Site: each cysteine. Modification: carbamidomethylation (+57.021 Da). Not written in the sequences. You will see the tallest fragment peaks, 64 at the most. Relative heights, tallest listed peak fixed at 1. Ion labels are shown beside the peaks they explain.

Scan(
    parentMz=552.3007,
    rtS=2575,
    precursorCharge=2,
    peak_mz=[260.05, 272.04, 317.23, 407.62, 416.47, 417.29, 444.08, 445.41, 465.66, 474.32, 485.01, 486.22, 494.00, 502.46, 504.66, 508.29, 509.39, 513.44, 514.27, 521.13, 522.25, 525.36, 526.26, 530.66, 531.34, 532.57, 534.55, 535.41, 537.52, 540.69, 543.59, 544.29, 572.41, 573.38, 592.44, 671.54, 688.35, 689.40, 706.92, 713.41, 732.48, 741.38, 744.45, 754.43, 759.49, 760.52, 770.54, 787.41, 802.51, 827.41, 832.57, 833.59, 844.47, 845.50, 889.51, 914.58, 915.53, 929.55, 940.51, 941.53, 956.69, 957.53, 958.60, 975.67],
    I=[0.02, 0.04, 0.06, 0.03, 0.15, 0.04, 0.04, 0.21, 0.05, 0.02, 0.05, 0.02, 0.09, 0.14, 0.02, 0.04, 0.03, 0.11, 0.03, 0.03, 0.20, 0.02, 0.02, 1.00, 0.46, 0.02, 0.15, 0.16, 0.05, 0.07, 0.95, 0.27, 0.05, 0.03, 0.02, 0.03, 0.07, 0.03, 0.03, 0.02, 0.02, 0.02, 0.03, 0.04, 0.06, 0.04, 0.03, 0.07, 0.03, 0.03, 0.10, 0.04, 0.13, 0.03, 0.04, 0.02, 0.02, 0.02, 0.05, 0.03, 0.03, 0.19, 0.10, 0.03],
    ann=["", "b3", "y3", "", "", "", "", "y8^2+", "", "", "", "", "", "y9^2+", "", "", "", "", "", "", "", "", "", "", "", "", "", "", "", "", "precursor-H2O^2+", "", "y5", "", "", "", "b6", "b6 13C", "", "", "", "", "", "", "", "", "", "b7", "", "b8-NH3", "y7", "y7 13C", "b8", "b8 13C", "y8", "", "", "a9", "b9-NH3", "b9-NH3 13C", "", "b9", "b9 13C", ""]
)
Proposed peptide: (carb)-GNGPYRVGLK
Assignment confidence: 90%
Formula: C48H78N16O14
Calculated mass: 1102.5883 Da
Precursor error: -1.4 ppm
Cleavages seen: 8 of 9
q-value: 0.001
Protein: Uncharacterized protein YojF (yojF, O31858)
Protein positions: 61-70

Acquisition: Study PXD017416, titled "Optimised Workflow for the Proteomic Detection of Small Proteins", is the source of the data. The sample comes from Bacillus subtilis subsp. subtilis str. 168. The sample: strain: 168 trp+; material: cells; extract: Lys-C digest; method: LTQ Orbitrap Elite, CID. Fragmented by CID. Fragment masses are of low resolution, good to about 0.5 m/z.